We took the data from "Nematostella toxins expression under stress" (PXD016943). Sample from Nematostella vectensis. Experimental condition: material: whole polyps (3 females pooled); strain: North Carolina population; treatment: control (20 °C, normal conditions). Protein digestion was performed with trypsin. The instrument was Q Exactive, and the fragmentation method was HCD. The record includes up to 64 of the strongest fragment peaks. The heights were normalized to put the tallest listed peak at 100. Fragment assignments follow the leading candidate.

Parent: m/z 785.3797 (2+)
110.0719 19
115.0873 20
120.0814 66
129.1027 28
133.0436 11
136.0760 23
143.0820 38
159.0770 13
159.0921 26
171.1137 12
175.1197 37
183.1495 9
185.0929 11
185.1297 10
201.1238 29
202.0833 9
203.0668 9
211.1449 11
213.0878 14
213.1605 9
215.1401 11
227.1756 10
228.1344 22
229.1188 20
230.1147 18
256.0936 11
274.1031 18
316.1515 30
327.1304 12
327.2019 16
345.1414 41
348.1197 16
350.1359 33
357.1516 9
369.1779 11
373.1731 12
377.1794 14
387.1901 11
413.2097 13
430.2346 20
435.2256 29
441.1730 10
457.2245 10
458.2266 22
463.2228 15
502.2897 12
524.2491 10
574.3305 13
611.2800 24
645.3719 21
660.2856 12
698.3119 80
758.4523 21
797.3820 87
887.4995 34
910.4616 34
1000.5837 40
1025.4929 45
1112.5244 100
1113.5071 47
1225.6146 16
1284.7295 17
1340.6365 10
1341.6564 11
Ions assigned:
115.09	a2
120.08	F immonium
143.08	b2
159.08	AS internal
175.12	y1
201.12	LS internal
203.07	SD internal
213.16	IV internal
229.12	DL internal
230.11	b3
256.09	ASD-18 internal
274.10	ASD internal
316.15	SDL internal
327.13	b4-18
345.14	b4
350.14	FSD internal
377.18	y3
387.19	ASDL internal
458.23	b5
524.25	y4
611.28	y5
660.29	b7
698.31	y6
797.38	y7
910.46	y8
1025.49	y9
1112.52	y10
1225.61	y11
1340.64	y12
Candidate: AASDLSDIVSSFSDR
How sure: 99%
Other candidates: n/a
Formula: C65H104N18O27
Backbone bonds with an ion: 12 of 14
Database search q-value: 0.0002
Neutral mass: 1568.745 Da
Stretches of unproven order: S13-D14